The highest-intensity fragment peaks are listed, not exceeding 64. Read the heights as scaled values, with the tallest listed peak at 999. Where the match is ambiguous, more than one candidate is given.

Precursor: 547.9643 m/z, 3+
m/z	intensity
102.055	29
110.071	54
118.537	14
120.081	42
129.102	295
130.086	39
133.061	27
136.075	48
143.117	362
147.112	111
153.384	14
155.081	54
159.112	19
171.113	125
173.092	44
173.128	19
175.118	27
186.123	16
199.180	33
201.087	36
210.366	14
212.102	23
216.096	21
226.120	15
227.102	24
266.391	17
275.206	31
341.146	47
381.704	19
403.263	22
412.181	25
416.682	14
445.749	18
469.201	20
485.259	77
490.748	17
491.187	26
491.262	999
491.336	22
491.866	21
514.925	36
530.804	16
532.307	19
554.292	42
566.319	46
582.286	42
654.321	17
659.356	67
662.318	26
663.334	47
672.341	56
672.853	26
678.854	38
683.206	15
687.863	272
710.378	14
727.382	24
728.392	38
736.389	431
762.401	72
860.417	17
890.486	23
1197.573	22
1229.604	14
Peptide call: GLPGGEAGLKTEEGAKK 0.99
Mass error: -1.4 ppm; Share of listed intensity explained: 79%; Bond coverage: 11 of 16; Residues the ladder does not order: G1-L2, G5-E6, G8-L9, T11-E12, G14-A15
Fragment matches:
102.055	29	imm E
110.071	54	none
118.537	14	none
120.081	42	none
129.102	295	y1-H2O
130.086	39	y1-NH3
133.061	27	none
136.075	48	none
143.117	362	a2
147.112	111	y1
153.384	14	none
155.081	54	internal-PG
159.112	19	none
171.113	125	b2
173.092	44	internal-EA-CO
173.128	19	none
175.118	27	none
186.123	16	none
199.180	33	none
201.087	36	internal-EA
210.366	14	none
212.102	23	internal-PGG
216.096	21	none
226.120	15	none
227.102	24	none
266.391	17	none
275.206	31	y2
341.146	47	internal-PGGE
381.704	19	y7 2+
403.263	22	y4
412.181	25	internal-PGGEA
416.682	14	none
445.749	18	y8 2+
469.201	20	internal-PGGEAG
485.259	77	none
490.748	17	none
491.187	26	none
491.262	999	y15 3+
491.336	22	none
491.866	21	none
514.925	36	none
530.804	16	y10 2+
532.307	19	y5
554.292	42	a7
566.319	46	y11 2+
582.286	42	b7
654.321	17	none
659.356	67	y13 2+
662.318	26	none
663.334	47	none
672.341	56	none
672.853	26	none
678.854	38	y14-H2O 2+
683.206	15	none
687.863	272	y14 2+
710.378	14	none
727.382	24	y15-H2O 2+
728.392	38	none
736.389	431	y15 2+
762.401	72	y7
860.417	17	none
890.486	23	y8
1197.573	22	none
1229.604	14	none

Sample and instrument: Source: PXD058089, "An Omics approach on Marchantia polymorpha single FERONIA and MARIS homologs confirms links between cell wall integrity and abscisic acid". Species sampled: Marchantia polymorpha. Recorded for this sample: run type: fraction series; material: thallus with rhizoids; pooled conditions: Tak-1, Tak-2, Mpfer-1, Mpmri-1; extract: strong cation exchange fractionation; fraction: SCX fraction 8. The peptides come from proteins digested with trypsin. The instrument was Q Exactive Plus, and the fragmentation method was HCD.